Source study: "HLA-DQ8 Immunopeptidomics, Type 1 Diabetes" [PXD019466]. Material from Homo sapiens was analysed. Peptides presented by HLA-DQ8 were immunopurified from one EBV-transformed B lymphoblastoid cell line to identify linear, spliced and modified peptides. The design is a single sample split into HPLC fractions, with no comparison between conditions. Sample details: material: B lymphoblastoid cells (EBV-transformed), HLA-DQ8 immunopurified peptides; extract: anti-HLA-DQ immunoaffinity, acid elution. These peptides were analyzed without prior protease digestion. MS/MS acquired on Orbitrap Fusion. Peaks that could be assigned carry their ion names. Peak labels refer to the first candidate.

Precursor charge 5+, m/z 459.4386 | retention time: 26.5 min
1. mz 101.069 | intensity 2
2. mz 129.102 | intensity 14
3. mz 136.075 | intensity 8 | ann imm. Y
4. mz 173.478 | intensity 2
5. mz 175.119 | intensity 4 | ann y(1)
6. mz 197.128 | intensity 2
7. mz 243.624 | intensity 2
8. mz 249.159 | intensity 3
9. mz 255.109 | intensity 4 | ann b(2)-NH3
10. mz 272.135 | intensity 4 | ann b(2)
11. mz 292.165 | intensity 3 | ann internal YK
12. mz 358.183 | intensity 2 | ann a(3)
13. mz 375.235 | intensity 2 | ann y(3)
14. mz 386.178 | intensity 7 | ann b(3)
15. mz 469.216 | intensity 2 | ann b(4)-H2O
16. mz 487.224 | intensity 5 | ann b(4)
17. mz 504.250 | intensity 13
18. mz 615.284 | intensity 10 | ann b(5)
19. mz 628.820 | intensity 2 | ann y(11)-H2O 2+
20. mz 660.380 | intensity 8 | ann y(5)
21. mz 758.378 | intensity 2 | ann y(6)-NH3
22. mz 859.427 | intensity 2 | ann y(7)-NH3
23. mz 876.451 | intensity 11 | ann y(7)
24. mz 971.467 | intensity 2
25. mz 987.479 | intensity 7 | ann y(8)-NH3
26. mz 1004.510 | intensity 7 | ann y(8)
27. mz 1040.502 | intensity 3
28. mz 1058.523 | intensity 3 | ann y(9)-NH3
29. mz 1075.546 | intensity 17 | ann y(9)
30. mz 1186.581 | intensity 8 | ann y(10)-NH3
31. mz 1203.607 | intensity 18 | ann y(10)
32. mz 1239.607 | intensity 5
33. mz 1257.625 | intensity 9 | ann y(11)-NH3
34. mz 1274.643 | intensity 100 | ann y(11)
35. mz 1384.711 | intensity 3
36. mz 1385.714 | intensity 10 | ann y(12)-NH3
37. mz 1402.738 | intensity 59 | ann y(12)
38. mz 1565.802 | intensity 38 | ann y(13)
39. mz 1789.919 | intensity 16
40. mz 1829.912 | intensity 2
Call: DRNTQIYKAQAQTDRESLR
How sure: high
Not ruled out: n/a
Calculated mass: 2292.1571 Da; Matched intensity: 84%; Bonds covered: 14 of 18; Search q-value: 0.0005; Protein match: HLA class I histocompatibility antigen, B alpha chain (HLA-B, P01889); Residues: 85-103; Precursor neutral mass: 2292.157 Da; Stretches of unproven order: D1-R2, T13-D14, R15-E16, S17-L18